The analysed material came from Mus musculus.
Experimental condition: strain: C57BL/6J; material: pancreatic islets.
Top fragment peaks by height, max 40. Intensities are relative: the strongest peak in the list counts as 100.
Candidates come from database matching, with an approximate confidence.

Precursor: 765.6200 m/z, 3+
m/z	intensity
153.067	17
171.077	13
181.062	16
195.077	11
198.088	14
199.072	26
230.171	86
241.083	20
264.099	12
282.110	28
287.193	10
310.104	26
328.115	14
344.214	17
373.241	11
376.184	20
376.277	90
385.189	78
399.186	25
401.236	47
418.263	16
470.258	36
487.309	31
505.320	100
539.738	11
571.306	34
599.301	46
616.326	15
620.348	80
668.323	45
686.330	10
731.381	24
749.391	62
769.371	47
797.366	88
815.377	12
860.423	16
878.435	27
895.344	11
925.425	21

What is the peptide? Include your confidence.
- (tmt)-GGGS(ph)ES(ph)EQS(ph)EEEDEK(tmt) [99%]

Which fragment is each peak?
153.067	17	?
171.077	13	?
181.062	16	?
195.077	11	?
198.088	14	?
199.072	26	?
230.171	86	intact tag
241.083	20	?
264.099	12	?
282.110	28	?
287.193	10	b1
310.104	26	?
328.115	14	?
344.214	17	b2
373.241	11	a3
376.184	20	?
376.277	90	y1
385.189	78	?
399.186	25	?
401.236	47	b3
418.263	16	?
470.258	36	b4-H3PO4
487.309	31	y2-H2O
505.320	100	y2
539.738	11	?
571.306	34	?
599.301	46	b5-H3PO4
616.326	15	?
620.348	80	y3
668.323	45	?
686.330	10	?
731.381	24	y4-H2O
749.391	62	y4
769.371	47	?
797.366	88	?
815.377	12	?
860.423	16	y5-H2O
878.435	27	y5
895.344	11	b7-H3PO4
925.425	21	?

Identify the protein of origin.
AP-3 complex subunit beta-2 (Ap3b2, Q9JME5), residues 728 to 742.

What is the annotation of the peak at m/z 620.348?
The peak at m/z 620.348 belongs to y3, i.e. the last 3 residues (DEK), charge 1+.

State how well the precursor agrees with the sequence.
We calculate m/z 765.6179, so the error is +2.7 ppm.